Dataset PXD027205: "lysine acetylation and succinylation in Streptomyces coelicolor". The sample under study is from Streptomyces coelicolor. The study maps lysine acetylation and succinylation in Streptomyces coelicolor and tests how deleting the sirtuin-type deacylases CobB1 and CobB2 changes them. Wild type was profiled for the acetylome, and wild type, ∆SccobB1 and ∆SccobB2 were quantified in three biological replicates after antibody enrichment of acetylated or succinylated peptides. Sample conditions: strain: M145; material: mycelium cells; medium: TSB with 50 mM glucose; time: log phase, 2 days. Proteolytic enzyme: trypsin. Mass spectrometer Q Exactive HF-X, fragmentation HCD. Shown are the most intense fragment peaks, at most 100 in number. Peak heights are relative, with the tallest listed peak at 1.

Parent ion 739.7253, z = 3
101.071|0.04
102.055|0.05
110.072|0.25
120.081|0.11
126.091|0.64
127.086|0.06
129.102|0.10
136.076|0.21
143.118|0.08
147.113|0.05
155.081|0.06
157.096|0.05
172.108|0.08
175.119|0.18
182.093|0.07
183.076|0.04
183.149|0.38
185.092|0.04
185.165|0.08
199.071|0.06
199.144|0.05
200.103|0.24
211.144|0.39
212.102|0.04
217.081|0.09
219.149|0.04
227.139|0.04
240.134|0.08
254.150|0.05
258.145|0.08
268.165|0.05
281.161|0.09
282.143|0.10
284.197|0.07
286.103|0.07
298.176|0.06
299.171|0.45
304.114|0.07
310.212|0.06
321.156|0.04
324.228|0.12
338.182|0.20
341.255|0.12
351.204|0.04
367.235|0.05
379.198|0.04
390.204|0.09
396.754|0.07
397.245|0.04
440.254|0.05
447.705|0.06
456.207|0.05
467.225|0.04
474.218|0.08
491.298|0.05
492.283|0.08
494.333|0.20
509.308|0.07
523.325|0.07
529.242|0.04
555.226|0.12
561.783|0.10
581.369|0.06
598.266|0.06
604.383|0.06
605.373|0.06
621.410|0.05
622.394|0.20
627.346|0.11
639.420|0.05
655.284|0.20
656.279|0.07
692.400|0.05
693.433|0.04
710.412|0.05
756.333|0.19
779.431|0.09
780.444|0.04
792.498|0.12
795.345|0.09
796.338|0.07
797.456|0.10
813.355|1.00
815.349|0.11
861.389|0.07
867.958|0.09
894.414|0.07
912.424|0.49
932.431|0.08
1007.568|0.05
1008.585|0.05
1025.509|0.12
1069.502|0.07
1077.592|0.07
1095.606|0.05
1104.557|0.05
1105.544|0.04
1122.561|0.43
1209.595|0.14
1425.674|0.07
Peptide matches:
* QAVPLIK(ac)SESPLVGTGMEYR [0.99]
Modifications: acetylation on K7; Matched intensity: 76%
Peak identities: y1+ (175.119), y2+ (338.182), y3+ (467.225), y4+ (598.266), y5+ (655.284), y6+ (756.333), y7+ (813.355), y8+ (912.424), y9+ (1025.509), y10+ (1122.561), y10++ (561.783), y11+ (1209.595), y13+ (1425.674), b2+ (200.103), b3+ (299.171), b5+ (509.308), b6+ (622.394), b7+ (792.498), b7++ (396.754), b10+ (1095.606), y2-NH3+ (321.156), y7-H2O+ (795.345), y8-H2O+ (894.414), y10-H2O+ (1104.557), y10-NH3+ (1105.544), b2-H2O+ (182.093), b2-NH3+ (183.076), b3-H2O+ (281.161), b3-NH3+ (282.143), b4-NH3+ (379.198), b5-H2O+ (491.298), b5-NH3+ (492.283), b6-H2O+ (604.383), b10-H2O+ (1077.592), a1+ (101.071), a2+ (172.108), int. VG-CO (129.102), int. VG (157.096), int. PL-CO (183.149), int. SP (185.092), int. SE-H2O (199.071), int. PL (211.144), int. SE (217.081), int. K(ac)S-H2O (240.134), int. K(ac)S (258.145), int. AVP (268.165), int. IK(ac) (284.197), int. SES-H2O (286.103), int. SPL (298.176), int. SES (304.114), int. VPL (310.212), int. PLI (324.228), int. PLVG (367.235), int. SPLV (397.245), int. K(ac)SES (474.218), int. PLIK(ac) (494.333), int. PLIK(ac)S (581.369), int. PLIK(ac)SE (710.412), immonium E (102.055), immonium K(ac)-NH3 (126.091), immonium Y (136.076), immonium K(ac) (143.118)